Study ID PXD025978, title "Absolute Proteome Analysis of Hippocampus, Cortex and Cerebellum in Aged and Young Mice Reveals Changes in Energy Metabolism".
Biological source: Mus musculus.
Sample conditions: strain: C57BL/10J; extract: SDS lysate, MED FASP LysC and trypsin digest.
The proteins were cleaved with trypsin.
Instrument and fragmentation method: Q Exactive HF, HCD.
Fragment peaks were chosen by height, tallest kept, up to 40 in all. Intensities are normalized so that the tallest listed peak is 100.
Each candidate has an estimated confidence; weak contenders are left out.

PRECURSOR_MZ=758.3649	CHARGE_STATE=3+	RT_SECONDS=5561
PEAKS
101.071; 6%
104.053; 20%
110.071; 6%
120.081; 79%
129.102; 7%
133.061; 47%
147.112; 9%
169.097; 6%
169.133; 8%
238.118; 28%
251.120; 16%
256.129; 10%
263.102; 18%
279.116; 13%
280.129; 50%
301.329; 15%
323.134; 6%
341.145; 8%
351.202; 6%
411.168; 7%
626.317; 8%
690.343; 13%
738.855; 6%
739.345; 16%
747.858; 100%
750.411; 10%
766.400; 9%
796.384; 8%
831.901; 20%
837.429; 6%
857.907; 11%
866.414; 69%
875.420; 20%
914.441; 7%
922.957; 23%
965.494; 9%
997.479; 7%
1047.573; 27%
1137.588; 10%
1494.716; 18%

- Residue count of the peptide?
  It contains 20 residues.

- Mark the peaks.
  {"101.071": "imm(Q)", "104.053": "imm(M)", "110.071": "imm(H)", "120.081": "imm(F)", "133.061": "y1", "169.097": "PA internal", "238.118": "PAS-H2O internal", "251.120": "MF-CO internal", "256.129": "PAS internal", "263.102": "y2-NH3", "279.116": "MF internal", "280.129": "y2", "341.145": "QDP internal", "411.168": "y3", "626.317": "b11++", "690.343": "b12++", "738.855": "b13-H2O++", "739.345": "b13-NH3++", "747.858": "b13++", "766.400": "b6", "796.384": "b14++", "831.901": "b15++", "837.429": "b7", "866.414": "b16-H2O++", "875.420": "b16++", "922.957": "b17-H2O++", "965.494": "b8", "997.479": "b18++", "1137.588": "b10", "1494.716": "b13"}

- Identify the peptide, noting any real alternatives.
  DILRHMAQTANQDPASIMFN, near certain, 99%